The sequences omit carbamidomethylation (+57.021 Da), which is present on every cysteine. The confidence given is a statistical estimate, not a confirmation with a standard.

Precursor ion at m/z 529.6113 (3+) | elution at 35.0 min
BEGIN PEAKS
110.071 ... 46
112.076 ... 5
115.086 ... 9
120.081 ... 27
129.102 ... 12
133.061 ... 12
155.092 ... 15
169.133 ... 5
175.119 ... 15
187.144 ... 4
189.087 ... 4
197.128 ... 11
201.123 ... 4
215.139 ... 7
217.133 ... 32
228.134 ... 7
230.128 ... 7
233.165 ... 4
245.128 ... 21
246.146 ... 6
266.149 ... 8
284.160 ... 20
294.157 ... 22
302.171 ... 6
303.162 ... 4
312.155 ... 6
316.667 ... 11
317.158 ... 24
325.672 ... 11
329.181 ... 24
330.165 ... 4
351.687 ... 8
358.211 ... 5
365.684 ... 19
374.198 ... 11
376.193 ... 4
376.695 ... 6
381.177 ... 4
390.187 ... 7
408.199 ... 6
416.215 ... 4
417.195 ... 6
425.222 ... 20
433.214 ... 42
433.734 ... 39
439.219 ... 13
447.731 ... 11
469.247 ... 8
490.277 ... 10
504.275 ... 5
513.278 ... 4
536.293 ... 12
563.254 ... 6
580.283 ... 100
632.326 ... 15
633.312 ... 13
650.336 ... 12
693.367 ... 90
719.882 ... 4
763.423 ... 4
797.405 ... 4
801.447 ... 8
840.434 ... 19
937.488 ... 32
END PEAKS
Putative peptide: HK(fo)NKNPFLFGSNR
Reliability: 0.70
Alternative assignments: (fo)-HKNKNPFLFGSNR (prob. 0.15)
The doubt is over which residue is modified.
Precursor neutral mass: 1585.812 Da
Ion assignments (first sequence):
y1	175.119
y3	376.193
y4	433.214
y5	580.283
y6	693.367
y7	840.434
y8	937.488
y8++	469.247
b2	294.157
b3	408.199
b4	536.293
b5	650.336
b5++	325.672
b6++	374.198
b7++	447.731
b8++	504.275
y5-NH3	563.254
b3-H2O	390.187
b5-H2O	632.326
b5-NH3	633.312
b5-H2O++	316.667
b5-NH3++	317.158
b6-NH3++	365.684
b7-NH3++	439.219
internal PF-CO	217.133
internal PF	245.128
internal PFL	358.211
internal K(fo)NKN	513.278
imm. H	110.071
imm. F	120.081

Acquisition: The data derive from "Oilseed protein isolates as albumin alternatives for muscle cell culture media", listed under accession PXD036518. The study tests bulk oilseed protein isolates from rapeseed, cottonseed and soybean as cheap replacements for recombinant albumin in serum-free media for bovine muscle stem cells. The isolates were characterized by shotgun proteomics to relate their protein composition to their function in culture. Sample details: organism: Glycine max; material: soybean protein isolate; extract: alkaline extraction, acid precipitation, soluble at pH 7.2, ultrafiltration 3 kDa. Protease: trypsin. The fragmentation method was HCD, and the measurements were made on Orbitrap Exploris 480.